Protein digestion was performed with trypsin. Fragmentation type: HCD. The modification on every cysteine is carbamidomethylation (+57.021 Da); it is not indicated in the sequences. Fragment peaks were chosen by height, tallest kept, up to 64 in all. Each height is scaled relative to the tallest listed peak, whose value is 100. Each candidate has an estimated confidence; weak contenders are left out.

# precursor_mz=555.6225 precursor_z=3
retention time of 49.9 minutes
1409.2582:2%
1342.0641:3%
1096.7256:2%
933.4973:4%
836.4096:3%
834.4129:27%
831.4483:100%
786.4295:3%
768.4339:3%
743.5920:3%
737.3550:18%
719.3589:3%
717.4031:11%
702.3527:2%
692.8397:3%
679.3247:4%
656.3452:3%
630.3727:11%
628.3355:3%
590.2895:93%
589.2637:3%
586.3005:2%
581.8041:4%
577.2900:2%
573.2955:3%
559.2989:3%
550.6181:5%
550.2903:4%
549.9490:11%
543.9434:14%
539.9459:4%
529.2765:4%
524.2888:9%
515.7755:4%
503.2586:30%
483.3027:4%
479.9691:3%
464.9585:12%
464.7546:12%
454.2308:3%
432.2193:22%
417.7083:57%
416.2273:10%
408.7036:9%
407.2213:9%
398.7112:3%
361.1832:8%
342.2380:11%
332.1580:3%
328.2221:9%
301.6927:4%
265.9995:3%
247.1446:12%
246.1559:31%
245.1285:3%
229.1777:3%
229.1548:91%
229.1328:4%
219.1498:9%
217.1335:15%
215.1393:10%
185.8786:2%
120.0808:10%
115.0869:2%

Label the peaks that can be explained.
y2 +AR 246.1559, y3 +D 361.1832, y4 +A 432.2193, y5 +A 503.2586, y6 +S 590.2895, y7 +F 737.3550, y8 +P 834.4129, y8 2+ 417.7083, b4 483.3027, b5 +F 630.3727, b6 +S 717.4031, b7 +N 831.4483, b7 2+ 416.2273, b8 2+ +P 464.7546, b10 2+ +FS 581.8041, y2-NH3 229.1328, y8-H2O 2+ 408.7036, b2-NH3 2+ 120.0808, b7-H2O 2+ 407.2213, b9-H2O 2+ 529.2765, b10-NH3 2+ 573.2955, prec-NH3 3+ 549.9490, internal PF-CO 217.1335, internal PF 245.1285, internal PFS 332.1580, internal PFSAAD 589.2637

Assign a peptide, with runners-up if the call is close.
VRINFSNPFSAADAR - confident, 99%

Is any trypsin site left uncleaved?
1; cleavage was missed after R2.

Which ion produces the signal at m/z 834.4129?
m/z 834.4129 represents y8, namely the last 8 residues (PFSAADAR), charge 1+.

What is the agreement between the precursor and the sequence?
Using the theoretical m/z of 555.6216, one obtains an error of +1.6 ppm.

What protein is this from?
Calcipressin-1 (RCAN1, P53805), residues 109 to 123.